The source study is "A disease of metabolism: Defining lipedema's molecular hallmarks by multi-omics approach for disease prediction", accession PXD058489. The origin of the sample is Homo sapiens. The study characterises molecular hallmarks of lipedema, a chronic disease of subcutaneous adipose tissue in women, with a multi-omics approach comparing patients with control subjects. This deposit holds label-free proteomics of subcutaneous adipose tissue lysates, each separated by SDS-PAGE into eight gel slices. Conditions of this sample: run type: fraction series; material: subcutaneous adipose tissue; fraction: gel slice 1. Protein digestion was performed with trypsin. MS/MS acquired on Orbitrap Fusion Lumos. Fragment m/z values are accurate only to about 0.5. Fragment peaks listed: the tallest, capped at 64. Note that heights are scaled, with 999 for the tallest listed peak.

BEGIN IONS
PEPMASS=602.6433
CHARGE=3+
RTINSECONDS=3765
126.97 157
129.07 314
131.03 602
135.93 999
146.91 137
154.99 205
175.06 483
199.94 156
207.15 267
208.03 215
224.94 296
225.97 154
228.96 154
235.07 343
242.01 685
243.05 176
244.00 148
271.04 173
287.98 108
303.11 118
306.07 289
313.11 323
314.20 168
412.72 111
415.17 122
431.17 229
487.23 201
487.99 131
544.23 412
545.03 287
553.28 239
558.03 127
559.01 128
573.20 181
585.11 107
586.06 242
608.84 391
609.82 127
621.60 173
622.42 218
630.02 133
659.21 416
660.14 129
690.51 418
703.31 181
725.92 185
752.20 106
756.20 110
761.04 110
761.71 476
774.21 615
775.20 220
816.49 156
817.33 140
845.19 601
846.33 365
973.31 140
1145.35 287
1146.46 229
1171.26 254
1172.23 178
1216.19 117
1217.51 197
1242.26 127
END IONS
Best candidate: no confident match
Measured neutral mass: 1804.908 Da